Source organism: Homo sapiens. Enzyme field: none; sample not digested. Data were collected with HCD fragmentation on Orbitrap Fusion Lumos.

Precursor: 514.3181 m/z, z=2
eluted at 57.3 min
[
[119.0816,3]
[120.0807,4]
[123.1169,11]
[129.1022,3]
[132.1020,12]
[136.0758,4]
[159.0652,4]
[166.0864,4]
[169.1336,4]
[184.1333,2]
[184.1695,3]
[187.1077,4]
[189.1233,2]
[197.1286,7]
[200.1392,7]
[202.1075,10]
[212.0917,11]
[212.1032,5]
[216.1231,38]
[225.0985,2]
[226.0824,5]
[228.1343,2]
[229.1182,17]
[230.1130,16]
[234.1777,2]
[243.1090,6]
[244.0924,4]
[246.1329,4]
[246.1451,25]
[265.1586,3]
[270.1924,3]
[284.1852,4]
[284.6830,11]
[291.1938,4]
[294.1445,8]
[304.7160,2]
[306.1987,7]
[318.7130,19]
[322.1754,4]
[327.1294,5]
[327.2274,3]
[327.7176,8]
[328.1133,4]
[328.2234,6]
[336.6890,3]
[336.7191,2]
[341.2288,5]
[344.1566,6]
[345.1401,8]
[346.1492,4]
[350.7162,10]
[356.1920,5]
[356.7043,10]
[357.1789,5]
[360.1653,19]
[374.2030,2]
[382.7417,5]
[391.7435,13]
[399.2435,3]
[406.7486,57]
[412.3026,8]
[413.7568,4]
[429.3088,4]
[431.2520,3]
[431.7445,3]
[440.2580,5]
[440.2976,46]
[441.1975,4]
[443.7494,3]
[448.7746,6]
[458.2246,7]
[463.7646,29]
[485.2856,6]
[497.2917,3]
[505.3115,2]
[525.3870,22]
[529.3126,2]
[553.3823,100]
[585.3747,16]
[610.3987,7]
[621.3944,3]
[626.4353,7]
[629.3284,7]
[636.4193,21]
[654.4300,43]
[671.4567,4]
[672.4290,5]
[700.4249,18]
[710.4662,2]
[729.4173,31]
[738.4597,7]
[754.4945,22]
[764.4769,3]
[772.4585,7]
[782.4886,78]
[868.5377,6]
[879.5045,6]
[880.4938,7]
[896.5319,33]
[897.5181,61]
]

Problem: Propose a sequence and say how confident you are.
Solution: RLAVITQNI
Probability: 99%
Alternatives: -

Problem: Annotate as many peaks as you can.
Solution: 132.1020 [y1], 246.1451 [y2], 374.2030 [y3], 270.1924 [b2], 341.2288 [b3], 440.2976 [b4], 553.3823 [b5], 654.4300 [b6], 327.7176 [b6++], 782.4886 [b7], 391.7435 [b7++], 896.5319 [b8], 228.1343 [y2-H2O], 229.1182 [y2-NH3], 356.1920 [y3-H2O], 357.1789 [y3-NH3], 458.2246 [y4-NH3], 636.4193 [b6-H2O], 318.7130 [b6-H2O++], 764.4769 [b7-H2O], 382.7417 [b7-H2O++], 879.5045 [b8-NH3], 440.2580 [b8-NH3++], 412.3026 [a4], 525.3870 [a5], 626.4353 [a6], 754.4945 [a7], 868.5377 [a8], 505.3115 [p-H2O++], 212.1032 [internal TQ-H2O], 230.1130 [internal TQ], 243.1090 [internal QN], 344.1566 [internal TQN]

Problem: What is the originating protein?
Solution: ATP-dependent translocase ABCB1 (ABCB1, P08183), residues 832 to 840.

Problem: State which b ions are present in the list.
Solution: b2, b3, b4, b5, b6, b7 and b8.

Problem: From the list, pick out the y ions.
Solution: y1, y2 and y3.